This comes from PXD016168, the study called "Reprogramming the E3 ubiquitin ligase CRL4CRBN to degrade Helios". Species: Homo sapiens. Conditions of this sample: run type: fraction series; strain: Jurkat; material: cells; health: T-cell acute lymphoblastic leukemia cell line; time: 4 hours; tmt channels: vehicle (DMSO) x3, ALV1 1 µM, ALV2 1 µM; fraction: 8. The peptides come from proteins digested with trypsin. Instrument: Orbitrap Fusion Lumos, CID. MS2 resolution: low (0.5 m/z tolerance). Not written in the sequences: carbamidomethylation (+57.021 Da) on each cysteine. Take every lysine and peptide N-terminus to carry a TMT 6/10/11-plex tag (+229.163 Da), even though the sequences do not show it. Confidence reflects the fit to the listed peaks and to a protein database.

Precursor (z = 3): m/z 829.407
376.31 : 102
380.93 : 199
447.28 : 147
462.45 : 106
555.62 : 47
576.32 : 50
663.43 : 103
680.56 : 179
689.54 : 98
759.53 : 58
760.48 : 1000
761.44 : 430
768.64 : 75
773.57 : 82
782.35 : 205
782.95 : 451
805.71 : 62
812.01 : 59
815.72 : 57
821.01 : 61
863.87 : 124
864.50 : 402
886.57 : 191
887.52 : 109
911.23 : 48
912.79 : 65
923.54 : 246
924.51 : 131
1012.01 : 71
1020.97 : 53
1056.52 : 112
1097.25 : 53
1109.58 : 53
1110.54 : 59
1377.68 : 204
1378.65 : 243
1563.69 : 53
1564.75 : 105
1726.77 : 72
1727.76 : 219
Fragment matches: 376.31 is y1, 380.93 is y5 2+, 447.28 is y2, 462.45 is y6 2+, 555.62 is y7 2+, 576.32 is y3, 663.43 is y4, 680.56 is b10-H2O 2+, 689.54 is b10 2+, 759.53 is a5, 760.48 is y5, 761.44 is y5 iso1, 773.57 is b11-H2O 2+, 782.35 is b11 2+, 863.87 is b12 2+, 886.57 is b6, 887.52 is b6 iso1, 912.79 is b13 2+, 923.54 is y6, 924.51 is y6 iso1, 1109.58 is y7, 1377.68 is b10, 1563.69 is b11, 1726.77 is b12
Ranked matches:
1. GVWNTVCDSEWYPSEAK	very high
Mods: only the fixed ones
Elemental formula: C106[13C]8H166N24[15N]2O34S
Bonds covered: 8 of 16
Residues the ladder does not order: G1-V6, C7-E10